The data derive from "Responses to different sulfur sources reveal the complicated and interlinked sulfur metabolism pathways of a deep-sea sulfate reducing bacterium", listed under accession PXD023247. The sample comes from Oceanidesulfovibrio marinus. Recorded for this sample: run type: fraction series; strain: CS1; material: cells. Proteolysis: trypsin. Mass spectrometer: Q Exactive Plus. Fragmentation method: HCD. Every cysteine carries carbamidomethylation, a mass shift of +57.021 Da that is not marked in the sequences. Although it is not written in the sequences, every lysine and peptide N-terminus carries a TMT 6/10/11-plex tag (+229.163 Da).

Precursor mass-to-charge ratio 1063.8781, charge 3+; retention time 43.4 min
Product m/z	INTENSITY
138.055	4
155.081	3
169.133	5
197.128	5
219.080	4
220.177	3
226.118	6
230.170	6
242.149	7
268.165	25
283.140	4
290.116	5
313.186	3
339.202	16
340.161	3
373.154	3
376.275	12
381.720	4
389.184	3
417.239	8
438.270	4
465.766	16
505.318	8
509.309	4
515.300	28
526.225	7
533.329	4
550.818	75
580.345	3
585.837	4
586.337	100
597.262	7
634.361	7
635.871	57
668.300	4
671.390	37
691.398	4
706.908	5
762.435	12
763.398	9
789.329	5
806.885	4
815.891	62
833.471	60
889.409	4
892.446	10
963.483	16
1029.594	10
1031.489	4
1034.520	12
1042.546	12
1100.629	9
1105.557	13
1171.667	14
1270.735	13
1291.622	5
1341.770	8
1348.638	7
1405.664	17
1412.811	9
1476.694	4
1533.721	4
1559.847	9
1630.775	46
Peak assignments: 155.08 -> internal PG | 169.13 -> internal PV-CO | 197.13 -> internal PV | 219.08 -> internal AM[Oxidation] | 226.12 -> internal PGA | 230.17 -> intact tag | 242.15 -> internal VAA | 268.17 -> internal APV | 283.14 -> internal PGAG | 290.12 -> internal AAM[Oxidation] | 313.19 -> internal AAVA | 339.20 -> internal AAPV | 340.16 -> internal PGAGG | 373.15 -> internal AM[Oxidation]PG | 376.28 -> y1 | 389.18 -> internal VAAM[Oxidation] | 438.27 -> internal PVAAV | 505.32 -> y2 | 509.31 -> internal PVAAVA | 533.33 -> b3 | 634.36 -> y3 | 691.40 -> b5 | 762.44 -> b6 | 763.40 -> y4 | 806.89 -> y15-H2O^2 | 815.89 -> y15^2 | 833.47 -> b7 | 889.41 -> y16^2 | 892.45 -> y5 | 963.48 -> y6 | 1029.59 -> b9 | 1034.52 -> y7 | 1042.55 -> precursor-CH4SO^3 | 1100.63 -> b10 | 1105.56 -> y8 | 1171.67 -> b11 | 1270.74 -> b12 | 1291.62 -> y10 | 1341.77 -> b13 | 1348.64 -> y11 | 1405.66 -> y12 | 1412.81 -> b14 | 1476.69 -> y13 | 1533.72 -> y14 | 1559.85 -> b15 | 1630.78 -> y15
Sequence: FGVSAAAPVAAVAAM[Oxidation]PGAGGGEAAAEEEEK, 0.99
PTMs: oxidation on M15 | Monoisotopic mass: 3188.6065 Da | Bonds covered: 24 of 29 | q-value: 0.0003 | Source protein: Large ribosomal subunit protein bL12 (rplL, A0A6P1ZGX8) | Precursor neutral mass: 3188.612 Da | Order not shown by the fragments: F1-V3, S4-A5, P8-V9, G21-E22